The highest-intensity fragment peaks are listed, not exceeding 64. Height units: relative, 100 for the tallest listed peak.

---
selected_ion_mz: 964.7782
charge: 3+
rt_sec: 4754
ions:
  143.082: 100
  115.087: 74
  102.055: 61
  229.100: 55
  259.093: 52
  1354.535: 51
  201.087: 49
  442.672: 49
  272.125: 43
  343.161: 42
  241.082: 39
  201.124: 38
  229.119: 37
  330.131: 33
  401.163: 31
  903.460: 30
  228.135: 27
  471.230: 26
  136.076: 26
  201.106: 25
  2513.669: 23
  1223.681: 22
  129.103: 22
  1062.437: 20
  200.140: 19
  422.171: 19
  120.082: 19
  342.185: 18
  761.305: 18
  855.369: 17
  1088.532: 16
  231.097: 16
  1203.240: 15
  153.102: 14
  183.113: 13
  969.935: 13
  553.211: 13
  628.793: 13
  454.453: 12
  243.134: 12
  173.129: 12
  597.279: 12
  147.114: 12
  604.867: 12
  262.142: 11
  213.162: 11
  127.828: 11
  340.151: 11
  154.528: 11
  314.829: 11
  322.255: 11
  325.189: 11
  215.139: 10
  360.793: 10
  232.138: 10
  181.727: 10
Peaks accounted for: 147.114 (y1 +K); 262.142 (y2 +D); 422.171 (y3 +C[Carbamidomethyl]); 553.211 (y4 +M); 761.305 (y6 +HA); 1354.535 (y11); 855.369 (y14^2+ +LEL); 143.082 (b2 +AA); 272.125 (b3 +E); 401.163 (b4 +E); 129.103 (y1-18); 115.087 (a2); 325.189 (internal-NLP); 330.131 (internal-AEE); 342.185 (internal-LPM); 343.161 (internal-DLN); 471.230 (internal-PMLE); 102.055 (imm(E)); 120.082 (imm(F))
Call: AAEEVDLNLPMLELAQSC[Carbamidomethyl]FHAMC[Carbamidomethyl]DK (confidence 0.90)
Mods: carbamidomethylation on C18 and carbamidomethylation on C23 | Formula: C122H194N32O41S4 | Mass error: +5.7 ppm | Backbone bonds with an ion: 10 of 24 | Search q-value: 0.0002 | Observed mass: 2891.313 Da | Order not shown by the fragments: V5-M11, L12-L14, A15-F19, H20-A21

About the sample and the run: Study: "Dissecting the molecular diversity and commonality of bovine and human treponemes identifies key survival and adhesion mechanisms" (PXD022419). Experimental condition: material: cell pellet. The enzyme used for digestion was trypsin. Acquired on Q Exactive.